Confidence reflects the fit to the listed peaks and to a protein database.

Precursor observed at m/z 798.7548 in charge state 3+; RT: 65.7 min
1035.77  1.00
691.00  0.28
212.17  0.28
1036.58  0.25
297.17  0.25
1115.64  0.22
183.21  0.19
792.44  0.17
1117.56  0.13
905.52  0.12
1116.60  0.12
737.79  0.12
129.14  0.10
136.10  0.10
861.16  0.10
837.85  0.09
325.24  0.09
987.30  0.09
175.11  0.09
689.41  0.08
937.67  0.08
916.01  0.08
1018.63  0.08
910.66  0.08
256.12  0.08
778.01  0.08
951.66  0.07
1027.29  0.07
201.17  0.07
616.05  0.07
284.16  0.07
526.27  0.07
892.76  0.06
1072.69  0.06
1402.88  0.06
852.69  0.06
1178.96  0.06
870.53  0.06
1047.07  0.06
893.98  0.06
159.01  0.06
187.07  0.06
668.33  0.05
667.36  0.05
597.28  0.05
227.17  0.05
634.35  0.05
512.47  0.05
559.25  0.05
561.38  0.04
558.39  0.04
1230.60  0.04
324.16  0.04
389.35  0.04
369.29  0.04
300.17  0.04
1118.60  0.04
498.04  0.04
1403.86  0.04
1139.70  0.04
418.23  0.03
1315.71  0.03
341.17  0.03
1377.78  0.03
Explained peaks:
* 175.11 = y(1)
* 212.17 = b(3)
* 297.17 = a(4)
* 325.24 = b(4)
* 558.39 = y(10)²⁺
* 691.00 = y(20)³⁺
* 737.79 = y(14)²⁺
* 837.85 = y(16)²⁺
* 951.66 = y(18)²⁺
* 987.30 = y(19)²⁺
* 1018.63 = y(9)
* 1035.77 = y(20)²⁺
* 1115.64 = y(10)
* 1116.60 = y(10) M+1
* 1315.71 = y(12)
* 1402.88 = y(13)
* 1403.86 = y(13) M+1
Leading candidate: GGPIPADLEAASSLPSSKEVAELR
Certainty: secure
Other contenders: none
Formula: C103H172N28O37 | Calculated monoisotopic mass: 2393.2438 Da | Mass error: -0.5 ppm | Taxon: Mus musculus | Order not shown by the fragments: G1-P3, D7-L8, E9-A10, S13-L14, S16-L23

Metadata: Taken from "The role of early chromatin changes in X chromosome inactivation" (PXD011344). Sample: Mus musculus. Sample conditions: strain: TX1072 female embryonic stem cell line or derived clone; material: embryonic stem cell nuclear extract; extract: anti-FLAG immunoprecipitation, on-bead digest. Cleavage enzyme: trypsin. Recorded with HCD fragmentation (instrument: Orbitrap Fusion). Fragment tolerance: 0.5 m/z.